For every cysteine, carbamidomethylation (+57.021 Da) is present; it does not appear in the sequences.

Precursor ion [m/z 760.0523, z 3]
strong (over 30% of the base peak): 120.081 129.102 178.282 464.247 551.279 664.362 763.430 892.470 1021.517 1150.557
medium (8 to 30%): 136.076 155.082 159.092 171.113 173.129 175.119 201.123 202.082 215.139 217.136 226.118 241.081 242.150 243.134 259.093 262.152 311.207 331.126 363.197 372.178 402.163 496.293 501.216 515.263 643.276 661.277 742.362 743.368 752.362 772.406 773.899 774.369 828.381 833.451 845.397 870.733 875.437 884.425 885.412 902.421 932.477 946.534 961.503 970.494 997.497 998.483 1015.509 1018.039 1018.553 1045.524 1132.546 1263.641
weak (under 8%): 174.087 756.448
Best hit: NSEATSALAGLLEEEVLSTTSR
Conf.: firm, 99%
Other contenders: nothing close
Modified residues: none
Formula: C94H160N26O39
Calculated mass: 2277.1336 Da
Matched intensity: 63%
Bonds covered: 18 of 21
Protein: WD repeat-containing protein 35 (Wdr35, Q8BND3)
Location: 997-1018
Protein's organism: Mus musculus
Order not shown by the fragments: N1-S2, T5-A7
Peak identities:
551.279 y_5
664.362 y_6
1150.557 y_10
464.247 y_4
1021.517 y_9
892.470 y_8
763.430 y_7
902.421 b_10
1263.641 y_11
202.082 b_2
243.134 internal LE
259.093 internal EE
175.119 y_1
1015.509 b_11
997.497 b_11-H2O
363.197 y_3
215.139 internal LE-CO
774.369 b_8
331.126 b_3
262.152 y_2
201.123 internal LS
402.163 b_4
241.081 internal EE-H2O
828.381 b_9-NH3
998.483 b_11-NH3
1132.546 y_10-H2O
242.150 internal LAG
661.277 b_7
171.113 internal GL
845.397 b_9
372.178 internal LEE
501.216 internal LEEE
173.129 internal LS-CO
174.087 a_2

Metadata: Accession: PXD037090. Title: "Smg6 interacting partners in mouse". The biological material was derived from Mus musculus. Conditions of this sample: material: chromatoid body from testis; genotype: Smg6 germ-cell conditional knockout (Ngn3-Cre); extract: DDX4 immunoprecipitation (chromatoid body isolation). The digest was prepared with trypsin. Mass spectrometer: LTQ Orbitrap Elite. Fragmentation method: HCD.